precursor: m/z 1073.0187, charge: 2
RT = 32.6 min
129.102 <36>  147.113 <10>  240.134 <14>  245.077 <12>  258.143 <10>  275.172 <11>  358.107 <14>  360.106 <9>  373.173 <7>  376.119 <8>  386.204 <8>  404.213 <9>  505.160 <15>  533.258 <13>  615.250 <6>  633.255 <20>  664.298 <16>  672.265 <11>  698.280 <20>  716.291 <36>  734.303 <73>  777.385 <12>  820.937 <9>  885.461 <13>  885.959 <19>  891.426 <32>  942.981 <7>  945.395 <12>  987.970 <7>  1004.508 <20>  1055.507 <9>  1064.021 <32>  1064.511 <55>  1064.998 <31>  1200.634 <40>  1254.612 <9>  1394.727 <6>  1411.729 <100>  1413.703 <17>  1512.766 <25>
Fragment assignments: {"y12": 1411.73, "b6": 734.30, "precursor-17^2": 1064.51, "y10": 1200.63, "b6-18": 716.29, "y1-18": 129.10, "y7": 891.43, "precursor-18^2": 1064.02, "y13": 1512.77, "b5": 633.26, "y8": 1004.51, "y15^2 13C": 885.96, "y5": 664.30, "b4": 505.16, "b3-18": 358.11, "y4": 533.26, "y15^2": 885.46, "int(DE)": 245.08, "y6": 777.39, "b8": 945.40, "y2": 275.17, "y2-17": 258.14, "y1": 147.11, "y3": 404.21, "b11": 1254.61, "y14^2": 820.94, "y3-18": 386.20, "b3": 376.12, "int(DEK)": 373.17, "y16^2": 942.98, "b5-18": 615.25}
Candidate: EMDEKTPNPVINLMEEQK (99%)
Mass error: +4.6 ppm
Matched intensity: 85%
Cleavages seen: 14 of 17
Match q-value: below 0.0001
Taxon: Cellulophaga lytica
Neutral mass: 2144.023 Da
Residues whose order the peaks leave open: E1-M2, P7-N8, P9-V10

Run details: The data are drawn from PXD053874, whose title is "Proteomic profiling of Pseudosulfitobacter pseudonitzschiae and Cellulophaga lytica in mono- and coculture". Species listed for the study: Cellulophaga lytica and Pseudosulfitobacter pseudonitzschiae. The sample: material: cells from agar colonies; medium: RMAR agar (1.2% agar). Cleavage enzyme: trypsin. Mass spectrometer Orbitrap Exploris 480, fragmentation HCD.